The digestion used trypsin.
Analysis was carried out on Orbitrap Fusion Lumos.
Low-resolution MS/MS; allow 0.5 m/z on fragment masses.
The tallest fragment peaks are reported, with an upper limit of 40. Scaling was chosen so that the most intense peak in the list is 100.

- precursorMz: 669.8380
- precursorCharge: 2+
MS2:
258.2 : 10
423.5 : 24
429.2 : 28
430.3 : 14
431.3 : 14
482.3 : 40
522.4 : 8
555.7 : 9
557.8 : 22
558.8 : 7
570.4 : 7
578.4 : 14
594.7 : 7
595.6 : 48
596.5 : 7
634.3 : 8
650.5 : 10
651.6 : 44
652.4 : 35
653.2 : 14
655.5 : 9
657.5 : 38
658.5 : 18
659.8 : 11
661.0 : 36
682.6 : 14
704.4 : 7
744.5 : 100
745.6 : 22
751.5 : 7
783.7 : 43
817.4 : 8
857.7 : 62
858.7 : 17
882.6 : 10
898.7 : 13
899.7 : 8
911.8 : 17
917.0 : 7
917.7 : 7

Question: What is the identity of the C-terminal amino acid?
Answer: Arginine [R].

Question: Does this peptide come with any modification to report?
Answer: Yes; cyclisation to pyroglutamate on the N-terminus.

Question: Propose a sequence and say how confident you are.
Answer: [-17.0265]-QIAGEISSFFTR (confidence 99%)

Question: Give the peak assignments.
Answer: y3+ +FTR 423.5, y4+ +F 570.4, y5+ +S 657.5, y6+ +S 744.5, y7+ +I 857.7, y9++ +GE 522.4, b5+ 482.3, b6+ +I 595.6, b7+ +S 682.6, b6-NH3+ 578.4, b8-H2O+ 751.5, b9-H2O+ 898.7, prec-H2O++ 661.0, b6+ isotope 596.5, y5+ isotope 658.5, y6+ isotope 745.6, y7+ isotope 858.7, b9-H2O+ isotope 899.7

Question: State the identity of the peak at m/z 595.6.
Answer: At m/z 595.6 the ion is b6+, which denotes the first 6 residues (QIAGEI), charge 1+.

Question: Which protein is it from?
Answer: Uncharacterized protein (SELMODRAFT_99402, D8RQ05), residues 61 to 72; number of other genes with the same peptide: 1.